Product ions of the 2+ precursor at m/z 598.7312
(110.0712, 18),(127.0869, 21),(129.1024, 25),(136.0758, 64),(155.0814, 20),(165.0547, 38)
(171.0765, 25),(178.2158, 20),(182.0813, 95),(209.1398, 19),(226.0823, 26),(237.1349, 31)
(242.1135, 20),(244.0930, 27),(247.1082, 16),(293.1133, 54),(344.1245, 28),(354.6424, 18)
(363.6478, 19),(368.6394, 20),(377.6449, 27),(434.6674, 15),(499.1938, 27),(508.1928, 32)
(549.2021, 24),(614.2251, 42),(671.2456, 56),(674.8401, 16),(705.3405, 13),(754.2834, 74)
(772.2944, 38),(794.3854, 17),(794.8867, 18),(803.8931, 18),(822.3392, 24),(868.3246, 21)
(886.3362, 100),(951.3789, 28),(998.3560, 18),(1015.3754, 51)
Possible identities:
- HVM[Oxidation]DDGTNEY	99%
Modifications: oxidation on M3; Chemical formula: C48H69N13O21S; Theoretical neutral mass: 1195.4452 Da; Precursor mass error: +2.2 ppm; Bond coverage: 7 of 9; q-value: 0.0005; Protein: Pecanex-like protein 1 (PCNX1, Q96RV3); Measured neutral mass: 1195.448 Da
Explained peaks: 886.34 (b8); 182.08 (y1); 754.28 (b7-H2O); 136.08 (Imm-Y); 671.25 (b6); 293.11 (y2-H2O); 1015.38 (b9); 614.23 (b5); 772.29 (b7); 508.19 (b9^2+); 237.13 (b2); 951.38 (b9-CH4SO); 244.09 (int NE); 377.64 (b7-H2O^2+); 499.19 (b4); 226.08 (int NE-H2O); 822.34 (b8-CH4SO); 868.32 (b8-H2O); 209.14 (a2); 998.36 (b9-NH3); 110.07 (Imm-H); 434.67 (b8-H2O^2+)

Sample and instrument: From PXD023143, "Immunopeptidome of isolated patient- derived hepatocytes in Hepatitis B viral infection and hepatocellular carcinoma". Derived from Homo sapiens. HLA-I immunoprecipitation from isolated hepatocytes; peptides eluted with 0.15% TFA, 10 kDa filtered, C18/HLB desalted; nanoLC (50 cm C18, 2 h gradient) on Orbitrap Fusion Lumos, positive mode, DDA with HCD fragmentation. Experimental condition: extract: HLA-I bound peptides (immunoprecipitation). Proteolytic digestion was not part of the sample preparation. Acquired on Orbitrap Fusion Lumos with HCD.